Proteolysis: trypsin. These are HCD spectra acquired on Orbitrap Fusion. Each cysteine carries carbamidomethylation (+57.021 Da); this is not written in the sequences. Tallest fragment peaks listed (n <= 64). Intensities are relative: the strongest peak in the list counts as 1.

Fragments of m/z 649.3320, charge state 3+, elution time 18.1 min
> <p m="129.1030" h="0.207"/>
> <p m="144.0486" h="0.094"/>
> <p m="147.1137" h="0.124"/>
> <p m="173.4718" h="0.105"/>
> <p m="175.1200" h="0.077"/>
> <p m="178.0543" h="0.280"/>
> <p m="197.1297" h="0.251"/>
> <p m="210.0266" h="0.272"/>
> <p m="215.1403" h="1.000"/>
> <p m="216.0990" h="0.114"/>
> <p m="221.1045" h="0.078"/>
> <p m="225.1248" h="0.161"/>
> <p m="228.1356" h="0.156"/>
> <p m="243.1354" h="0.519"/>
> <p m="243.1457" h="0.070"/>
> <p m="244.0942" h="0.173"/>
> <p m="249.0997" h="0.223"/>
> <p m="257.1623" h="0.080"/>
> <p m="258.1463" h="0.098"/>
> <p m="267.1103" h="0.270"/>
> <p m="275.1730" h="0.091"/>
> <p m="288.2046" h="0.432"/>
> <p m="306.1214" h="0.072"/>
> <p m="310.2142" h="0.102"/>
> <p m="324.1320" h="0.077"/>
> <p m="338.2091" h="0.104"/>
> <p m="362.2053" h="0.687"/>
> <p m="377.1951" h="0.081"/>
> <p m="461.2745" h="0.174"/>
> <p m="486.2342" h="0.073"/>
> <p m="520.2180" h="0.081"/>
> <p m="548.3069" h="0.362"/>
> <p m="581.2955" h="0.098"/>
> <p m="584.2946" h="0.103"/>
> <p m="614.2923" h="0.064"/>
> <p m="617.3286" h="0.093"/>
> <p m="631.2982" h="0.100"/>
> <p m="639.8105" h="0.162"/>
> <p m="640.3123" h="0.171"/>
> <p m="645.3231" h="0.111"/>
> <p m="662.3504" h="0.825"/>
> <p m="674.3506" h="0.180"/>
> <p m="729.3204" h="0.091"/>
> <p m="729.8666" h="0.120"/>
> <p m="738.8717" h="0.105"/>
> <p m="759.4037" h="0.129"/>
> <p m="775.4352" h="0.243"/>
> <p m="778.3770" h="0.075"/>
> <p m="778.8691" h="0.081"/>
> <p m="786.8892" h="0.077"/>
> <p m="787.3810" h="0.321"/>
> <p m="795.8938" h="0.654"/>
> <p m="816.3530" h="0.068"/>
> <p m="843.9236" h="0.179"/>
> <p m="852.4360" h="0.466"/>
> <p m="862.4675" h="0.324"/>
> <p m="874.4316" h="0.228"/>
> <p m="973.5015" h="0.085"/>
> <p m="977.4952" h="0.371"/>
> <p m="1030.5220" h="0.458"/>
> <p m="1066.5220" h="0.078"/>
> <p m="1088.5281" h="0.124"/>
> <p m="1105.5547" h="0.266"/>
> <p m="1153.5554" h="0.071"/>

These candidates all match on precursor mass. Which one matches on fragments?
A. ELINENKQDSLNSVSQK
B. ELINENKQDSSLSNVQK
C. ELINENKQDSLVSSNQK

The answer is A.

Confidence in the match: high, 99%
Fragment matches: y1-H2O+ (129.1030); y1+ (147.1137); a2+ (215.1403); int SQ (216.0990); b2-H2O+ (225.1248); int IN (228.1356); b2+ (243.1354); int NK (243.1457); int NE (244.0942); y2-H2O+ (257.1623); y2-NH3+ (258.1463); y2+ (275.1730); b3-H2O+ (338.2091); y3+ (362.2053); y4+ (461.2745); int NENK (486.2342); y5+ (548.3069); b5-H2O+ (581.2955); y11++ (617.3286); y6-NH3+ (645.3231); y6+ (662.3504); y12++ (674.3506); y13-H2O++ (729.8666); y13++ (738.8717); y7+ (775.4352); y14-H2O++ (786.8892); y14-NH3++ (787.3810); y14++ (795.8938); y15-NH3++ (843.9236); y15++ (852.4360); y8+ (862.4675); y9+ (977.4952); b9-H2O+ (1066.5220); y10-NH3+ (1088.5281); y10+ (1105.5547); b10-H2O+ (1153.5554)
Looks chimeric with: EHGVDLNEDIR, 2+, precursor 648.81. Ions: y1+ (175.1200); b2+ (267.1103); y2+ (288.2046); b3+ (324.1320); y6+ (759.4037); y7+ (874.4316); y8+ (973.5015); y9+ (1030.5220)